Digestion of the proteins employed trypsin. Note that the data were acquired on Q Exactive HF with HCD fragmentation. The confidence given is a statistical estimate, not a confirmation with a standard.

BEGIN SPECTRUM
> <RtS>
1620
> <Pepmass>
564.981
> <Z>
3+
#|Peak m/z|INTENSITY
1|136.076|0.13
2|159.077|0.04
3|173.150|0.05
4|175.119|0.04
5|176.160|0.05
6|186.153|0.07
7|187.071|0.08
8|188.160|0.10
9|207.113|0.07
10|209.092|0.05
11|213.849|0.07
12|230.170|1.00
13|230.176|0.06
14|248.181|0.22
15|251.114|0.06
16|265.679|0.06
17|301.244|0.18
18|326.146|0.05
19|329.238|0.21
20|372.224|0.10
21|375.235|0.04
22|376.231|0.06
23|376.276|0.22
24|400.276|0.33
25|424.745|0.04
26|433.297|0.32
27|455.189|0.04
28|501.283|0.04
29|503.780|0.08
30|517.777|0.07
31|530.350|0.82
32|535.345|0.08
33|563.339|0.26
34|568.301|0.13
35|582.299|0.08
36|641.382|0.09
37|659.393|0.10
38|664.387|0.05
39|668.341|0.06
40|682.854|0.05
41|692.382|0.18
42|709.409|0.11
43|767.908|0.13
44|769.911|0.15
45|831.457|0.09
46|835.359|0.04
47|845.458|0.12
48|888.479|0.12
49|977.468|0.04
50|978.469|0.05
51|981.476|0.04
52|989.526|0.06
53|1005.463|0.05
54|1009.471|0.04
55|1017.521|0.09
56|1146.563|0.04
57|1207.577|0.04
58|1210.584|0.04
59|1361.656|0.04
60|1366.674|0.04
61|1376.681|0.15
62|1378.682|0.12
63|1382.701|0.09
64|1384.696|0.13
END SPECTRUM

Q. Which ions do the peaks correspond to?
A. 376.276 -> y1 | 433.297 -> y2 | 530.350 -> y3 | 265.679 -> y3++ | 659.393 -> y4 | 845.458 -> y6 | 501.283 -> y7++ | 682.854 -> y10++ | 329.238 -> b1 | 400.276 -> b2 | 563.339 -> b3 | 692.382 -> b4 | 424.745 -> b5++ | 517.777 -> b7++ | 582.299 -> b8++ | 641.382 -> y4-H2O | 831.457 -> b5-NH3 | 888.479 -> b6-NH3 | 1017.521 -> b7-NH3 | 1146.563 -> b8-NH3 | 301.244 -> a1 | 535.345 -> a3 | 664.387 -> a4 | 159.077 -> int(GE-CO) | 187.071 -> int(GE) | 136.076 -> imm Y | 230.170 -> cleaved tag

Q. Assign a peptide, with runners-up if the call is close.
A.
#1 (+229.16)-VAYERGEEPGK(+229.16): 0.99

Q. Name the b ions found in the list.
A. b1, b2, b3, b4, b5, b7 and b8.

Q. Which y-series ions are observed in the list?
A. y1, y2, y3, y4, y6, y7 and y10.